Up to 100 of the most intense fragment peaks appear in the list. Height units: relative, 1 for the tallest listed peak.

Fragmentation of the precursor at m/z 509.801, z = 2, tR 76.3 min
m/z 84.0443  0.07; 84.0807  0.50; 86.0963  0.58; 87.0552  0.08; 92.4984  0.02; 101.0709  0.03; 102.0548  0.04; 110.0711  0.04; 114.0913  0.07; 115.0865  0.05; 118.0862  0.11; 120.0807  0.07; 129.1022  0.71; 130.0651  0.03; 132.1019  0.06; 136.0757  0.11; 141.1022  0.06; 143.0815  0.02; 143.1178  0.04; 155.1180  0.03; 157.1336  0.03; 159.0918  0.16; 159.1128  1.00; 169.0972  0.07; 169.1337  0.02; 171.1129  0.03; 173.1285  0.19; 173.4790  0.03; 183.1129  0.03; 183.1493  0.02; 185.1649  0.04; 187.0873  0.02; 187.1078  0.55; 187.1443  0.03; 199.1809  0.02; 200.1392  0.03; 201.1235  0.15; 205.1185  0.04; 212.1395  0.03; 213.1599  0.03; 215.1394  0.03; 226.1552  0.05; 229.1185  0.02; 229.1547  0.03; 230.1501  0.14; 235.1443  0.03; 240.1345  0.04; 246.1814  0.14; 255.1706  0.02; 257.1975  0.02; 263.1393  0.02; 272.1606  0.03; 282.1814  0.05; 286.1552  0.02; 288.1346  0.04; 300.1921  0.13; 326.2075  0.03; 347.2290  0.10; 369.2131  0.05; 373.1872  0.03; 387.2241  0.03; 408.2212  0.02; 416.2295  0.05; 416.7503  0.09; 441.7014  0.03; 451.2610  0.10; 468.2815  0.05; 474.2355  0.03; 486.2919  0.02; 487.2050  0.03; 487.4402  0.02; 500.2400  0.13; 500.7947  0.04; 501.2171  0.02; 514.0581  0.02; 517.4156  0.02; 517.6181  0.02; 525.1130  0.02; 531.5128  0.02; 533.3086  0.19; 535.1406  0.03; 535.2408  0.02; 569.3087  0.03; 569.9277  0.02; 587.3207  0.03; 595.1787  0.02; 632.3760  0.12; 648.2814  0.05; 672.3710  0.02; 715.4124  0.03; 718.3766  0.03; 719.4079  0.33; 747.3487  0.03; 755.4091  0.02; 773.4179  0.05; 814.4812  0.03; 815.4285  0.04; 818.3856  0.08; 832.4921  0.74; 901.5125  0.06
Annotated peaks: [(84.08, "imm(K-NH3)"), (86.10, "imm(L/I)"), (118.09, "y1"), (159.09, "imm(W)"), (159.11, "a2"), (169.10, "b2-H2O"), (173.13, "int LS-CO"), (183.11, "int LS-H2O"), (185.16, "int VL-CO"), (187.11, "b2"), (201.12, "int LS"), (212.14, "int TK-H2O"), (213.16, "int VL"), (229.15, "y2-NH3"), (230.15, "int TK"), (246.18, "y2"), (282.18, "b3-H2O"), (286.16, "int VW"), (288.13, "int WT"), (300.19, "b3"), (347.23, "y3"), (369.21, "b4-H2O"), (373.19, "int SVW"), (387.22, "b4"), (416.23, "int WTK"), (416.75, "y7^2+"), (451.26, "b8^2+"), (468.28, "b5-H2O"), (474.24, "int SVWT"), (486.29, "b5"), (500.79, "p-H2O^2+"), (533.31, "y4"), (632.38, "y5"), (672.37, "b6"), (719.41, "y6"), (755.41, "b7-H2O"), (773.42, "b7"), (814.48, "y7-H2O"), (832.49, "y7"), (901.51, "b8")]
Ranked matches:
  SVLSVWTKV (confidence 99%)
PTMs: none; Share of listed intensity explained: 68%; Bond coverage: 7 of 8; From protein: Protein strawberry notch homolog 1 (SBNO1, A3KN83); Position in protein: 1310-1318; Species: Homo sapiens; Neutral mass: 1017.587 Da

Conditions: Material from Homo sapiens was analysed. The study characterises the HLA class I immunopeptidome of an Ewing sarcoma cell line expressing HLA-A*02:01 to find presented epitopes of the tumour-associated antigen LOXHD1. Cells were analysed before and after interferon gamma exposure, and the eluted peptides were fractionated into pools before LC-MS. Sample conditions: run type: fraction series; strain: SK-N-MC expressing HLA-A*02:01; material: cells; health: Ewing sarcoma; treatment: interferon gamma; dose: 100 IU/mL; time: 24 h; extract: HLA class I peptides (bb7.2 immunoprecipitation); fraction: 10. The peptides were not produced by a protease digestion step. Instrument = Orbitrap Fusion; fragmentation = HCD.